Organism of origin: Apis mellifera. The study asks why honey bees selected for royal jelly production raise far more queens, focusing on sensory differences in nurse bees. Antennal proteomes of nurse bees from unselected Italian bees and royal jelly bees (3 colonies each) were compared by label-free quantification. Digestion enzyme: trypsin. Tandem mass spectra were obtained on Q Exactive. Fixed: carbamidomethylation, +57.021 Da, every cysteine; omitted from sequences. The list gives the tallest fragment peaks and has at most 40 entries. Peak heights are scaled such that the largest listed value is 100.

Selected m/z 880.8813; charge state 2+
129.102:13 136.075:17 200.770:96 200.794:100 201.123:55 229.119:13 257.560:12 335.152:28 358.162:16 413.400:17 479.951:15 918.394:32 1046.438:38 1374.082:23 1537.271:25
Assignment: DIEVEEGAPSHFDCR
Confidence: 0.90
PTMs: only the fixed ones | Calculated monoisotopic mass: 1759.7472 Da | Precursor mass error: +0.5 ppm | Share of listed intensity explained: 36% | From protein: Titin (LOC551259, A0A7M7ML53) | Location: 8885-8899 | Taxon: Apis mellifera | Observed mass: 1759.748 Da | Residues whose order the peaks leave open: D1-I2, V4-E6, G7-A8, P9-D13, C14-R15
Explained peaks:
  201.123 a2
  229.119 b2
  335.152 y2
  358.162 b3
  918.394 y7
  1046.438 y9